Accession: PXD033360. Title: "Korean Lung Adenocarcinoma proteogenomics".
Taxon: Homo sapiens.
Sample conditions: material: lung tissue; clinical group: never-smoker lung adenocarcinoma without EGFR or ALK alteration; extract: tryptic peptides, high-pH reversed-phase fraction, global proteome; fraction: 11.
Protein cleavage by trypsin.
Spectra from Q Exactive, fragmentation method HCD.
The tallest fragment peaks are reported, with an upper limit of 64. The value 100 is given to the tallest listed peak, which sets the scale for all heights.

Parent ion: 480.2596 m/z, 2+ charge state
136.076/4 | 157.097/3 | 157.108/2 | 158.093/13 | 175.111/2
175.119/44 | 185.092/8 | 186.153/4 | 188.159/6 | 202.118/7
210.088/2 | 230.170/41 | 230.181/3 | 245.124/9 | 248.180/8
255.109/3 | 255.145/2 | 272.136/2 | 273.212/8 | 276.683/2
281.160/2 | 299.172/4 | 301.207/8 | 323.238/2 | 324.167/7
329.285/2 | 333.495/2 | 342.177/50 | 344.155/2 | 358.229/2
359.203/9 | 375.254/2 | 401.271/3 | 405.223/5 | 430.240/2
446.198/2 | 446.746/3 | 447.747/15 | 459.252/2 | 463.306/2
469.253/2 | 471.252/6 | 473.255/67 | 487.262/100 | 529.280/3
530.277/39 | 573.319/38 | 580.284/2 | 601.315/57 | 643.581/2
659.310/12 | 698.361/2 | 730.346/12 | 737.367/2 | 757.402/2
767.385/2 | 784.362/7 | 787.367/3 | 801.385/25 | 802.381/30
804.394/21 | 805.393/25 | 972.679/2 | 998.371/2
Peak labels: int(PS-28) at 157.097, y1-18 at 157.108, y1-17 at 158.093, y1 at 175.119, int(PS) at 185.092, cleaved tag at 230.170, y2-17 at 245.124, a1 at 273.212, b1 at 301.207, y3-17 at 342.177, b2 at 358.229, y3 at 359.203, y4 at 430.240, y5-18 at 469.253, prec-18(2+) at 471.252, b3 at 473.255, y5 at 487.262, b4 at 530.277, a5 at 573.319, b5 at 601.315, y7 at 659.310, b6 at 698.361, b7-18 at 767.385
ID: [+229.1629]-AGDGAPSR, probability 99%
Calculated mass: 958.5035 Da
Mass error: +1.2 ppm
Cleavages seen: 7 of 7
Protein match: Isoform 2 of Negative elongation factor B (NELFB, Q8WX92-2)
Neutral mass: 958.505 Da
Residues whose order the peaks leave open: none